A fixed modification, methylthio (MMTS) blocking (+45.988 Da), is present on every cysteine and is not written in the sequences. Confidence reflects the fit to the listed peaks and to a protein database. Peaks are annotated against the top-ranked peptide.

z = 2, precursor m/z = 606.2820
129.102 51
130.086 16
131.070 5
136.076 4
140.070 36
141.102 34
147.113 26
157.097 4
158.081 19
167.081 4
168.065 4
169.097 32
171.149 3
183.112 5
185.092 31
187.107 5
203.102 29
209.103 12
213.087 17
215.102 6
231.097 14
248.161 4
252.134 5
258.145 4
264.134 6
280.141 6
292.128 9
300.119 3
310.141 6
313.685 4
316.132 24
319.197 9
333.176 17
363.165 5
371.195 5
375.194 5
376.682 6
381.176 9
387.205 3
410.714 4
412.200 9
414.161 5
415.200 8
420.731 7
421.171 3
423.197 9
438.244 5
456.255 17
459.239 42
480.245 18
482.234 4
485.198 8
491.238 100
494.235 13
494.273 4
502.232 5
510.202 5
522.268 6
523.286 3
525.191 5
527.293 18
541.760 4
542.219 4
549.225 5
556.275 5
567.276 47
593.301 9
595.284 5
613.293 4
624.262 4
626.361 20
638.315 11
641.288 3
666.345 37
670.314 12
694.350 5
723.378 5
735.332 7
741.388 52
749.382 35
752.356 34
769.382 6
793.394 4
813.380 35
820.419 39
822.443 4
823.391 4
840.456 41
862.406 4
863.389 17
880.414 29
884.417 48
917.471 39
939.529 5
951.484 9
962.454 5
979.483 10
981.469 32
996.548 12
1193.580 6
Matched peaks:
m/z 129.10: y1-H2O
m/z 130.09: y1-NH3
m/z 147.11: y1
m/z 203.10: a2
m/z 213.09: b2-H2O
m/z 231.10: b2
m/z 258.15: y2-H2O
m/z 292.13: SFG internal
m/z 310.14: b3-H2O
m/z 316.13: PAM(ox) internal
m/z 333.18: y3
m/z 381.18: b4-H2O
m/z 415.20: PAM(ox)V internal
m/z 421.17: SFGE internal
m/z 459.24: y9-CH4SO++
m/z 480.25: y4
m/z 482.23: y9-H2O++
m/z 491.24: y9++
m/z 502.23: PAM(ox)VS internal
m/z 541.76: y10++
m/z 567.28: y5
m/z 666.35: y6
m/z 749.38: y7-CH4SO
m/z 813.38: y7
m/z 820.42: y8-CH4SO
m/z 884.42: y8
m/z 917.47: y9-CH4SO
m/z 981.47: y9
Top hit: ETPAM(ox)VSFGEK 99%
Modified residues: oxidation on M5
Formula: C52H82N12O19S
Calculated monoisotopic mass: 1210.5540 Da
Share of listed intensity explained: 50%
Backbone bonds with an ion: 9 of 10
Protein match: Uncharacterized protein (AXG93_209s1180, A0A176VHK3)
Position in protein: 34-44
Organism: Marchantia polymorpha
Neutral mass: 1210.549 Da
Order not fixed by the main ion series: G9-E10

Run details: The sample comes from Marchantia polymorpha. For digestion, trypsin was used. Fragmentation: HCD; instrument: Orbitrap Exploris 480.